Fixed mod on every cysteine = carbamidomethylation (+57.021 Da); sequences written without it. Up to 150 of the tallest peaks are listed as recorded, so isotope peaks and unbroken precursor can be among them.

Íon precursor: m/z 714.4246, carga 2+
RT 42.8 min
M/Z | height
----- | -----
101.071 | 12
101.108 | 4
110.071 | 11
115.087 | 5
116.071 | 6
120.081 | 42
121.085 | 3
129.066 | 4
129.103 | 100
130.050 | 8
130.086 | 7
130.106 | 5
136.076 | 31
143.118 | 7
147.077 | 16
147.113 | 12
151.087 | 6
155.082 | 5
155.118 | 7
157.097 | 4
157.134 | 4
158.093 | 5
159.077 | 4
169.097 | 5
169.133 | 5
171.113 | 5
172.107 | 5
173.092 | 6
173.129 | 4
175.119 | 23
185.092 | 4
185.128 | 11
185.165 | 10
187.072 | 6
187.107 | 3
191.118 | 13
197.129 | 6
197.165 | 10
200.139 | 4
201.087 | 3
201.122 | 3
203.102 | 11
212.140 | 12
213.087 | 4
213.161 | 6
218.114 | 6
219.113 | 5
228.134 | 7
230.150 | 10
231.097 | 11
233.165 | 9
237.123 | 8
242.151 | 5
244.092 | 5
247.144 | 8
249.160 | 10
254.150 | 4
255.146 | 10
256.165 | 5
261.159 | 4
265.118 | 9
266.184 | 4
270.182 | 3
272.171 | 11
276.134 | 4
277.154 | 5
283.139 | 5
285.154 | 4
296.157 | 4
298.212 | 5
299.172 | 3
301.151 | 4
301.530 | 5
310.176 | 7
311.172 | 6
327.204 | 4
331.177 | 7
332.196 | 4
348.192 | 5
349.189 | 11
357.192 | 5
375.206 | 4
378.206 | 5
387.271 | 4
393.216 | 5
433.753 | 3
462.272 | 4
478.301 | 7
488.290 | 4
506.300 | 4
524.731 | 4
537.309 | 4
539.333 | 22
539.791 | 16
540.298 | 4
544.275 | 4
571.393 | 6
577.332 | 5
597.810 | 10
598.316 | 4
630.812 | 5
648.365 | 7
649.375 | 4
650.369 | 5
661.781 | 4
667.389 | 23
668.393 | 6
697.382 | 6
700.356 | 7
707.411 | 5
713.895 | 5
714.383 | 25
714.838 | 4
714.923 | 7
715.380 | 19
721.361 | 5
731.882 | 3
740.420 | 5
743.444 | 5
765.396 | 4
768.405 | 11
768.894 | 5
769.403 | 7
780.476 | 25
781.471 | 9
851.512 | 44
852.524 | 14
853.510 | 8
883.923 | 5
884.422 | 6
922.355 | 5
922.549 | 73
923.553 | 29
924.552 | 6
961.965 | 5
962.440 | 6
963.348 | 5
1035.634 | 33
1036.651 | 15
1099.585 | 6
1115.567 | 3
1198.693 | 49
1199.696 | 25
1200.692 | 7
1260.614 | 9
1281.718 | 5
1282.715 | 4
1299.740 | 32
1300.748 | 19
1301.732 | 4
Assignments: 175.119 -> y1 +R; 272.171 -> y2 +P; 539.333 -> y5 +GPL; 667.389 -> y6 +Q; 780.476 -> y7 +I; 851.512 -> y8 +A; 922.549 -> y9 +A; 1035.634 -> y10 +L; 1198.693 -> y11 +Y; 1299.740 -> y12 +T; 650.369 -> y12^2+; 230.150 -> b2 +KT; 393.216 -> b3 +Y; 506.300 -> b4 +L; 577.332 -> b5 +A; 648.365 -> b6 +A; 158.093 -> y1-NH3; 255.146 -> y2-NH3; 1281.718 -> y12-H2O; 212.140 -> b2-H2O; 375.206 -> b3-H2O; 488.290 -> b4-H2O; 743.444 -> b7-H2O; 101.108 -> a1; 478.301 -> a4; 256.165 -> internal-LAA; 283.139 -> internal-QGP; 299.172 -> internal-IQG; 348.192 -> internal-YLA; 101.071 -> Q immonium; 136.076 -> Y immonium; 668.393 -> y6 M+1; 923.553 -> y9 M+1; 924.552 -> y9 M+2; 1199.696 -> y11 M+1; 1200.692 -> y11 M+2; 1282.715 -> y12-H2O M+1; 1300.748 -> y12 M+1
Candidates, best first:
1) KTYLAAIQGPLPR 0.99
Calculated monoisotopic mass: 1426.8296 Da; Precursor error: +3.5 ppm; Bonds covered: 10 of 12; Protein: Pseudouridine synthase (OGH68_07635, A0ABY6I3M3); Location: 261-273; Protein's organism: Streptomyces peucetius; Measured neutral mass: 1426.835 Da; Residues whose order the peaks leave open: G9-L11

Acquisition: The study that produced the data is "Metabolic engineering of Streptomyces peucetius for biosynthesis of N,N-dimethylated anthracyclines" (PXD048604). Species sampled: Streptomyces peucetius subsp. caesius. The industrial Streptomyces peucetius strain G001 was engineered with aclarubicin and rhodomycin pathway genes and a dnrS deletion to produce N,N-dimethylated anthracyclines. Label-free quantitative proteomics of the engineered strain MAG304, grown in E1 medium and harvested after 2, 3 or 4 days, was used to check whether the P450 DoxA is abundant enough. The peptides result from digestion with trypsin. Spectra were recorded on Q Exactive HF using HCD fragmentation.